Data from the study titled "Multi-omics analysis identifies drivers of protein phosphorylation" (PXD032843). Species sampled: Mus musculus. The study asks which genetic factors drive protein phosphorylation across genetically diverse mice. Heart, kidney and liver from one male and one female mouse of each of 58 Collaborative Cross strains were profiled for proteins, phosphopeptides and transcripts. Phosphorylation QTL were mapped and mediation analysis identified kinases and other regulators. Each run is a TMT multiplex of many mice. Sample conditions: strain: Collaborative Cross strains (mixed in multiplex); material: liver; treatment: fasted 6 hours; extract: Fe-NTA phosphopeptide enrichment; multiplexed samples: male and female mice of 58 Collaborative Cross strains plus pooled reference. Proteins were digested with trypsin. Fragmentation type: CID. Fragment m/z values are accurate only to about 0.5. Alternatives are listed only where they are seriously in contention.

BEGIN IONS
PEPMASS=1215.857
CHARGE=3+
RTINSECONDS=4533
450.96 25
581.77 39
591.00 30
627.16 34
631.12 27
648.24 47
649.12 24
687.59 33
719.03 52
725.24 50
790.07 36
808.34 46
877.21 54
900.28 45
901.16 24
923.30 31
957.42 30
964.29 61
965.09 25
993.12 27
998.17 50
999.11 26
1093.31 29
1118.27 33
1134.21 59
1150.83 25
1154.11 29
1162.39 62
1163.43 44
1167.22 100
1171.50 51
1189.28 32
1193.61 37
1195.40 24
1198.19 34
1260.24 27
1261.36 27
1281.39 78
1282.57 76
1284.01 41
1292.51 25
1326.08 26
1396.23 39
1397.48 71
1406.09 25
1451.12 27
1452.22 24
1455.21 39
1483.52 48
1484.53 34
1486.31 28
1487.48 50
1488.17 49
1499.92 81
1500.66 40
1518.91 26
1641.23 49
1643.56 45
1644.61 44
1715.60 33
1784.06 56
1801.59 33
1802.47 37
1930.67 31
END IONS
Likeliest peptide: [TMT6plex]-RGS[Phospho]DASDFDLLETQSAC[Carbamidomethyl]SDTSESSAAGGQGSSR
Match confidence: 60%
Lower-ranked matches: [TMT6plex]-RGSDAS[Phospho]DFDLLETQSAC[Carbamidomethyl]SDTSESSAAGGQGSSR 40%
Protein: Microtubule-actin cross-linking factor 1, isoforms 6/7 (Macf1, Q69ZZ9) | Organism: Mus musculus
Peak annotations, assuming the first:
b(7)-H3PO4²⁺ 450.96
b(9)-H3PO4²⁺ 581.77
y(6) 591.00
b(4)-H3PO4 627.16
y(7)-NH3 or b(9)²⁺ 631.12
y(7) 648.24
y(7) 13C 649.12
y(8) 719.03
b(4) 725.24
y(9) 790.07
b(12)²⁺ 808.34
y(10) 877.21
b(7)-H3PO4 900.28
y(11) 964.29
b(7) 998.17
b(7) 13C 999.11
y(12) 1093.31
b(19)-H3PO4²⁺ 1134.21
y(24)²⁺ 1193.61
b(9) 1260.24
b(9) 13C 1261.36
y(14) 1281.39
y(14) 13C 1282.57
b(22)-H3PO4²⁺ 1292.51
y(15) 1396.23
b(26)-H3PO4²⁺ 1451.12
y(16) 1483.52
y(16) 13C 1484.53
b(11) 1486.31
b(26)²⁺ 1499.92
y(30)²⁺ or b(27)-H2O²⁺ 1518.91
y(17) 1643.56
y(17) 13C 1644.61
y(19) 1801.59
y(19) 13C 1802.47